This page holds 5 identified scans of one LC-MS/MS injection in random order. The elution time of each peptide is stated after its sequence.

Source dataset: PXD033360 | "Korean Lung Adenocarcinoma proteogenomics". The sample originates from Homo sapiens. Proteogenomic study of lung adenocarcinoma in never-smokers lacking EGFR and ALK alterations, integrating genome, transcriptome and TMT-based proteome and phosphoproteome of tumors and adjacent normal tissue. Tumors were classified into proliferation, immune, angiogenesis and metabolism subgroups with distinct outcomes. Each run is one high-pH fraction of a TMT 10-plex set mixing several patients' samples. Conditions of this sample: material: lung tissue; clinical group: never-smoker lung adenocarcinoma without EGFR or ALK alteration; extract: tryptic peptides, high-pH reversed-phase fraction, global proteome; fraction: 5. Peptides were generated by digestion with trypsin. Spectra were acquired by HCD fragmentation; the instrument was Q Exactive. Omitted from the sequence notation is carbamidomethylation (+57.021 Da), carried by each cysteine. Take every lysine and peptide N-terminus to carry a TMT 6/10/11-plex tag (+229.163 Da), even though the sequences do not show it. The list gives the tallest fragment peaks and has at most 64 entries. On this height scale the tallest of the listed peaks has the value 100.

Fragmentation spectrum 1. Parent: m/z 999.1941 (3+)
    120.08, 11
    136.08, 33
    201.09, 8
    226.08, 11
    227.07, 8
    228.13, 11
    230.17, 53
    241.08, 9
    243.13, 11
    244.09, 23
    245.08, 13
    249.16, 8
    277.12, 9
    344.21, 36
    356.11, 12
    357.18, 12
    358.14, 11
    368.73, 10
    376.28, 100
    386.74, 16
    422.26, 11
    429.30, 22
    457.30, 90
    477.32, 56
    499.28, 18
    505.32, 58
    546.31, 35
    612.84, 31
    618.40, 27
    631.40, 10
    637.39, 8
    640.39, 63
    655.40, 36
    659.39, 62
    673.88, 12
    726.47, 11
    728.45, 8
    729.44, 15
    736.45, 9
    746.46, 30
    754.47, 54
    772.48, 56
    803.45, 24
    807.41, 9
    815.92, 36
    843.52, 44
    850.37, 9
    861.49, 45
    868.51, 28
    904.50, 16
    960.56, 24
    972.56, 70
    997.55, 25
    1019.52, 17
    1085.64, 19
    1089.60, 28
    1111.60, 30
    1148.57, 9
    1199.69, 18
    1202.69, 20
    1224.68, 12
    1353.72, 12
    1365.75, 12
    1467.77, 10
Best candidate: NIPTVNENLENYYLEVN[Deamidated]QLEK (prob. 0.99)
Peak annotations: 136.08 imm(Y), 226.08 int NE-H2O, 228.13 int NL, 230.17 cleaved tag, 243.13 int LE, 244.09 int NE, 344.21 b1, 357.18 int ENL, 358.14 int NEN, 376.28 y1, 429.30 a2, 457.30 b2, 505.32 y2, 618.40 y3, 637.39 b4-H2O, 655.40 b4, 726.47 a5, 728.45 y4-H2O, 729.44 y4-NH3, 736.45 b5-H2O, 746.46 y4, 754.47 b5, 861.49 y5, 868.51 b6, 960.56 y6, 997.55 b7, 1089.60 y7, 1111.60 b8, 1202.69 y8, 1224.68 b9, 1353.72 b10, 1365.75 y9, 1467.77 b11
RT: 167.5 min

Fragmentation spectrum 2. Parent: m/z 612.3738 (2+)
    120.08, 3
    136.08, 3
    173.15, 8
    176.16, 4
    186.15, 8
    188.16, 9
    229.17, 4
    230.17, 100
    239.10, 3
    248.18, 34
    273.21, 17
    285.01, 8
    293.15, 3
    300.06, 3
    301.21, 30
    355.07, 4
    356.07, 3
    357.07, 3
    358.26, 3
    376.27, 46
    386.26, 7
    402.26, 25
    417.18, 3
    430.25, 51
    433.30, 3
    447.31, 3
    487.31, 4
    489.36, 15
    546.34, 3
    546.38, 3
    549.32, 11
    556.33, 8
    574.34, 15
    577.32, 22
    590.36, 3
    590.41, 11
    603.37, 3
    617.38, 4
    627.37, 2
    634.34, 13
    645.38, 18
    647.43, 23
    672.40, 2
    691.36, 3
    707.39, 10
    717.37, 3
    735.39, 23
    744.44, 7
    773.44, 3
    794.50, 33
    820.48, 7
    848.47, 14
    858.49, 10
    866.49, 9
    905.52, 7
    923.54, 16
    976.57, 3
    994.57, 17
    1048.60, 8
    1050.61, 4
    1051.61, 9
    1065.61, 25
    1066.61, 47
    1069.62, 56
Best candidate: AEFGTLK (prob. 0.99)
Peak annotations: 120.08 imm(F), 230.17 cleaved tag, 273.21 a1, 301.21 b1, 358.26 y1-H2O, 376.27 y1, 402.26 a2, 430.25 b2, 489.36 y2, 549.32 a3, 577.32 b3, 590.41 y3, 603.37 p-H2O²⁺, 634.34 b4, 647.43 y4, 707.39 a5, 717.37 b5-H2O, 735.39 b5, 794.50 y5, 820.48 a6, 848.47 b6, 905.52 y6-H2O, 923.54 y6
RT: 123.2 min

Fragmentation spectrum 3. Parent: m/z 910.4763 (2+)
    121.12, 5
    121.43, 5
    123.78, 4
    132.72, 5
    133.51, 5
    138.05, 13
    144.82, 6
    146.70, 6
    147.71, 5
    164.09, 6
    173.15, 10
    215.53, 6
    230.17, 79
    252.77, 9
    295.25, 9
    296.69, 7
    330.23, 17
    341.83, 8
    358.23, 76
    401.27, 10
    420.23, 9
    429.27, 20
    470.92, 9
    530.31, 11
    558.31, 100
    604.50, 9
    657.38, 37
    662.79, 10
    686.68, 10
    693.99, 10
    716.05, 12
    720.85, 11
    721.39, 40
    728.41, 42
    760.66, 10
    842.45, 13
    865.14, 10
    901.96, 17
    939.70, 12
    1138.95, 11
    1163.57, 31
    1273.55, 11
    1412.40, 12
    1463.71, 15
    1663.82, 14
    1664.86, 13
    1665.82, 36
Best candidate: QAEVANQETKED (prob. 0.99)
Peak annotations: 230.17 cleaved tag, 330.23 a1, 358.23 b1, 401.27 a2, 429.27 b2, 530.31 a3, 558.31 b3, 657.38 b4, 721.39 y4, 728.41 b5, 842.45 b6, 901.96 p-NH3²⁺, 1163.57 y8
RT: 83.4 min

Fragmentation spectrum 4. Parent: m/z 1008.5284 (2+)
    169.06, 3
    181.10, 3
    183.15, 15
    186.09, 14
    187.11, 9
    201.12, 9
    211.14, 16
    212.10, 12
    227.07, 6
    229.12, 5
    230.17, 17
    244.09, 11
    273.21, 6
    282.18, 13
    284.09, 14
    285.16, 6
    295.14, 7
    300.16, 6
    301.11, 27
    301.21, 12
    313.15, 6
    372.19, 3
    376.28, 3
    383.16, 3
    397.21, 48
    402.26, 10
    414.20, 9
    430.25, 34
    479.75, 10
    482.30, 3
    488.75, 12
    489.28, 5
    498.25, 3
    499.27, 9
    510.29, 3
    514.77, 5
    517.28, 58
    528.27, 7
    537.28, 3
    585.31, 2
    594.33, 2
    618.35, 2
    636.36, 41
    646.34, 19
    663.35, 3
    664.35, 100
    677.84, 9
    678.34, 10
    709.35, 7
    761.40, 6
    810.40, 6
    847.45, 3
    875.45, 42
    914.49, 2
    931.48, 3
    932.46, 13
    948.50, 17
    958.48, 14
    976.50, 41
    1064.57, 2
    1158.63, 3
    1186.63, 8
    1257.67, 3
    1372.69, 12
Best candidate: AESFPNTPLADLGQDVI (prob. 0.99)
Peak annotations: 183.15 int PL-CO, 186.09 int GQ, 201.12 int DL-CO, 211.14 int PL, 212.10 int PN, 229.12 int DL, 230.17 cleaved tag, 244.09 int QD, 273.21 a1, 282.18 int PLA, 295.14 int PNT-H2O, 300.16 int LAD, 301.11 int GQD, 301.21 b1, 313.15 int PNT, 397.21 int PLAD, 402.26 a2, 414.20 int DLGQ, 430.25 b2, 489.28 a3, 499.27 b3-H2O, 510.29 int PLADL, 517.28 b3, 594.33 int PNTPLA, 636.36 a4, 646.34 b4-H2O, 664.35 b4, 761.40 b5, 847.45 a6, 875.45 b6, 948.50 a7, 958.48 b7-H2O, 976.50 b7, 1186.63 b9, 1257.67 b10, 1372.69 b11
RT: 178.0 min

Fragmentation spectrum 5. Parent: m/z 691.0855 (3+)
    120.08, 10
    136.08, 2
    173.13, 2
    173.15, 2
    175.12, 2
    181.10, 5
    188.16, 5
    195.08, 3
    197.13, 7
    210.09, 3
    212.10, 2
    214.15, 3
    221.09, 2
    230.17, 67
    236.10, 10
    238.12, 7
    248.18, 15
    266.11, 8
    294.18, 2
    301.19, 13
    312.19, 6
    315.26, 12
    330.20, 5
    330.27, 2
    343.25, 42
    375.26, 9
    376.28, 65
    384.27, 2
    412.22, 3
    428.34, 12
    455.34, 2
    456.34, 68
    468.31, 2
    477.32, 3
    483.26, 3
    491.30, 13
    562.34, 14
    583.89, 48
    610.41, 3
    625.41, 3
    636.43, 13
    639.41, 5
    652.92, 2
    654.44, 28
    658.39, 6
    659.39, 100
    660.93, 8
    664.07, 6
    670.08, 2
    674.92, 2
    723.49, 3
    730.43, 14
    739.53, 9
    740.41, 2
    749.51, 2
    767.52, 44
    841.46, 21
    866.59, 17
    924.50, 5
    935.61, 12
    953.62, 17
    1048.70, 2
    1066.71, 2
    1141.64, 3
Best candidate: LIPTLVSIM[Oxidation]QAPADK (prob. 0.90)
Peak annotations: 230.17 cleaved tag, 294.18 int IPT-H2O, 312.19 int IPT, 315.26 a1, 330.20 y4²⁺, 343.25 b1, 376.28 y1, 428.34 a2, 456.34 b2, 491.30 y2, 562.34 y3, 636.43 b4-H2O, 654.44 b4, 659.39 y4, 730.43 y5, 739.53 a5, 749.51 b5-H2O, 767.52 b5, 841.46 y6-NH3, 866.59 b6, 935.61 b7-H2O, 953.62 b7, 1048.70 b8-H2O, 1066.71 b8, 1141.64 y9-CH4SO
RT: 148.7 min